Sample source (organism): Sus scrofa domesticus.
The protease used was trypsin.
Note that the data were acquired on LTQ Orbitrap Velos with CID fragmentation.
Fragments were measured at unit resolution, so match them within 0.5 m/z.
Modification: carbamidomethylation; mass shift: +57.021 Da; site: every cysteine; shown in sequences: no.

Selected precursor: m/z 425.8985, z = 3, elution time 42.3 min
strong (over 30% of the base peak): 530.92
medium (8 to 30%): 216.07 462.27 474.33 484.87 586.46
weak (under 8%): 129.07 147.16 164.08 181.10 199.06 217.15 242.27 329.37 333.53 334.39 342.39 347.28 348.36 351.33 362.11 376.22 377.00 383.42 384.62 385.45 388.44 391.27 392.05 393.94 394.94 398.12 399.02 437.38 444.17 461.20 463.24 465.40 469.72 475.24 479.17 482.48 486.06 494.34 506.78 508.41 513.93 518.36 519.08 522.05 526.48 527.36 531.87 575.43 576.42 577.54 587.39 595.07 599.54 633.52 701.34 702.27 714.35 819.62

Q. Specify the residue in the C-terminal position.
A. K (lysine).

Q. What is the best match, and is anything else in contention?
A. SQLKDELDSLK
Certainty: secure, 99%

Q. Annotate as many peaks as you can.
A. 216.07: b2; 242.27: y2-H2O; 347.28: y3; 351.33: b6++; 462.27: y4; 463.24: y4 isotope; 474.33: y8++; 530.92: y9++; 575.43: y5; 701.34: b6; 702.27: b6 isotope

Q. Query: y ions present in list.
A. y3, y4, y5, y8 and y9.

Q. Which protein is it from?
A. Coiled-coil domain-containing protein 39 (CCDC39, A0A8D1PDR4), residues 305 to 315; it is shared, with other genes numbering 2.

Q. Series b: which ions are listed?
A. b2 and b6.